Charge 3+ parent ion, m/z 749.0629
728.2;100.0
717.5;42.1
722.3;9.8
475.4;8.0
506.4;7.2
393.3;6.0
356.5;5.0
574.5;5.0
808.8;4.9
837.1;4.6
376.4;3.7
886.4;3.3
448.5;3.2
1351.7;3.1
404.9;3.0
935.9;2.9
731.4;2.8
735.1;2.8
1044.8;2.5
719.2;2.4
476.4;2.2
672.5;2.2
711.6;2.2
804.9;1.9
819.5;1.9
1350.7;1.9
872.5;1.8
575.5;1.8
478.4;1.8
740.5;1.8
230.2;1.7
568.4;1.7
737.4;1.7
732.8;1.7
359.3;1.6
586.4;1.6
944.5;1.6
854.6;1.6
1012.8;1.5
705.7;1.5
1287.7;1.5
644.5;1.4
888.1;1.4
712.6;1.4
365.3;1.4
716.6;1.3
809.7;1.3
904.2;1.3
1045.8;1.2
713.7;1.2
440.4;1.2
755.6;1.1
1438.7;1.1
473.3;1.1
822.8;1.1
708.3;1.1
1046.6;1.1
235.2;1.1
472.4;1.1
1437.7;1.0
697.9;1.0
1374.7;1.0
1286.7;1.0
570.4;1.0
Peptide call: [TMT6plex]-EISIM[Oxidation]QQC[Carbamidomethyl]DSPHVVK[TMT6plex] (confidence 0.90)
Modifications: a TMT 6/10/11-plex tag on the N-terminus, oxidation on M5, carbamidomethylation on C8 and a TMT 6/10/11-plex tag on K15
Molecular formula: C90[13C]8H163N23[15N]2O30S2
Theoretical neutral mass: 2244.1648 Da
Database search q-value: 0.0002
Protein match: Serine/threonine-protein kinase 4 (STK4, Q13043)
Taxon: Homo sapiens
Observed mass: 2244.167 Da
Ions assigned: 376.4 y1; 475.4 y2; 574.5 y3; 711.6 y4; 356.5 y4^2; 808.8 y5; 404.9 y5^2; 448.5 y6^2; 672.5 b4; 1350.7 b9; 476.4 y2 M+1; 575.5 y3 M+1; 809.7 y5 M+1

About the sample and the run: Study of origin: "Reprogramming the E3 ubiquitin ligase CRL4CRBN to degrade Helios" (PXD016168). Organism(s): Homo sapiens. The sample: run type: fraction series; strain: Jurkat; material: cells; health: T-cell acute lymphoblastic leukemia cell line; time: 4 hours; tmt channels: vehicle (DMSO) x3, ALV1 1 µM, ALV2 1 µM; fraction: 20. Protein digestion was performed with trypsin. Instrument and fragmentation method: Orbitrap Fusion Lumos, CID. Fragment masses are of low resolution, good to about 0.5 m/z.